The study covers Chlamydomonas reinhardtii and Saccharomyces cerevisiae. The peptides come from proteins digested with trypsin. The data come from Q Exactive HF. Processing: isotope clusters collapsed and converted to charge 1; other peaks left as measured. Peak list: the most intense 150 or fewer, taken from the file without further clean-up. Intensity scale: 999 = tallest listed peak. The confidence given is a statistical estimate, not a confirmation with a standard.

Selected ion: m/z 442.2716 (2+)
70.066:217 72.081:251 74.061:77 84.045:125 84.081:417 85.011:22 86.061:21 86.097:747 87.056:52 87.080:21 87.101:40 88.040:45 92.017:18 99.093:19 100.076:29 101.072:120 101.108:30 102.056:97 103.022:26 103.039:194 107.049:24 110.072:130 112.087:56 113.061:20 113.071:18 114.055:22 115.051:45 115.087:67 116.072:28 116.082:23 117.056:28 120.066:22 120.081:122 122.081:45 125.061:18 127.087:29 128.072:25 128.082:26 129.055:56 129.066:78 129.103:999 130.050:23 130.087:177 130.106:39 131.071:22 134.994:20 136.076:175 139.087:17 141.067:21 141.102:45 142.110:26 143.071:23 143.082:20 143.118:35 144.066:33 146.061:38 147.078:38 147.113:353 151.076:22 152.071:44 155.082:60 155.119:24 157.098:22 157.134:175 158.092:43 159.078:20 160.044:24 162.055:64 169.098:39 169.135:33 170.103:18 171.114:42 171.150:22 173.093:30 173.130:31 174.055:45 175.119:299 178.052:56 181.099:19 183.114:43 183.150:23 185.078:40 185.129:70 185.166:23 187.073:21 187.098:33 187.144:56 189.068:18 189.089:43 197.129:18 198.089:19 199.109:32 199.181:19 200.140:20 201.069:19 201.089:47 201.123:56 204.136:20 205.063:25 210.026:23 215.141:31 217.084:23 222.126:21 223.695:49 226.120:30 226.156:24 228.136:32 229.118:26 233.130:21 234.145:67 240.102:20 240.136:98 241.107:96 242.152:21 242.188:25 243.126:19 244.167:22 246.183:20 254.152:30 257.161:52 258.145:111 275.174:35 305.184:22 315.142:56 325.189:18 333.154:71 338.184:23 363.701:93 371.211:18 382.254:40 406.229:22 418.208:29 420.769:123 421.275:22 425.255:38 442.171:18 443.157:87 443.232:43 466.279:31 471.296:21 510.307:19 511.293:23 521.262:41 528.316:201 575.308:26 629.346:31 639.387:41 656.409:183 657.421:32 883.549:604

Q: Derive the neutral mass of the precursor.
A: Evaluating 2 × (m/z − 1.00728) gives 882.529 Da.

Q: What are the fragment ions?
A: 147.11: y1, 275.17: y2, 471.30: y4, 528.32: y5, 656.41: y6, 115.05: b1, 228.14: b2, 510.31: b5, 129.10: y1-H2O, 130.09: y1-NH3, 257.16: y2-H2O, 258.15: y2-NH3, 511.29: y5-NH3, 639.39: y6-NH3, 87.06: a1, 200.14: a2, 254.15: GPV internal, 325.19: PVQ internal, 70.07: Imm-P, 72.08: Imm-V, 84.05: Imm-Q-NH3, 84.08: Imm-K-NH3, 86.10: Imm-L/I, 101.07: Imm-Q, 101.11: Imm-K, 87.10: Imm-L/I isotope, 130.11: y1-H2O isotope

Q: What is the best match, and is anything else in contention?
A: (+43.01)-AIKGPVQK, 85%

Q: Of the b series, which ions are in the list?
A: b1, b2 and b5.

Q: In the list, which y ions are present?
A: y1, y2, y4, y5 and y6.